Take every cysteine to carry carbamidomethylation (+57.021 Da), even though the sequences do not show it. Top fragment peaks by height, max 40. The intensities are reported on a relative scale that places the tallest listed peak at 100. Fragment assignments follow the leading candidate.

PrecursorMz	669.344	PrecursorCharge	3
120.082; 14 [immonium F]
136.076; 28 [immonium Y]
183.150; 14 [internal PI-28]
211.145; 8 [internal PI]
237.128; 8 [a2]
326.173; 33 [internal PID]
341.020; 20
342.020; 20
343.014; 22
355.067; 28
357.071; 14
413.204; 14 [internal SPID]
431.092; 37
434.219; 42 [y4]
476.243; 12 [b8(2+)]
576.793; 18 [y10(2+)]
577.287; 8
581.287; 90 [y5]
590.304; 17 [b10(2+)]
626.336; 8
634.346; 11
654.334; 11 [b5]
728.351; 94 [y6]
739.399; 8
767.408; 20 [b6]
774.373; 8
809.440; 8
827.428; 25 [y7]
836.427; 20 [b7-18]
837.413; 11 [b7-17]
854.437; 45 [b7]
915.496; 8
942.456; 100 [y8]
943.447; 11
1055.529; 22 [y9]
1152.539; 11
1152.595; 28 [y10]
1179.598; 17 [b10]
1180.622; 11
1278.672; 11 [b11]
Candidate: YTKFNLSPIDVFFAMGR 99%
Modified residues: none | Formula: C95H140N22O24S | Theoretical neutral mass: 2005.0132 Da | Intensity explained: 75% | Bonds covered: 9 of 16 | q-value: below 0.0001 | Precursor neutral mass: 2005.010 Da

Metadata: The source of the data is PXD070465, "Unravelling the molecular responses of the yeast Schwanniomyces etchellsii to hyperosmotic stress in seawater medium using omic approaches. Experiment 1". Experimental condition: organism: Schwanniomyces etchellsii; strain: CECT 11406; material: yeast cells. Enzyme: trypsin. Data were collected on TripleTOF 6600+.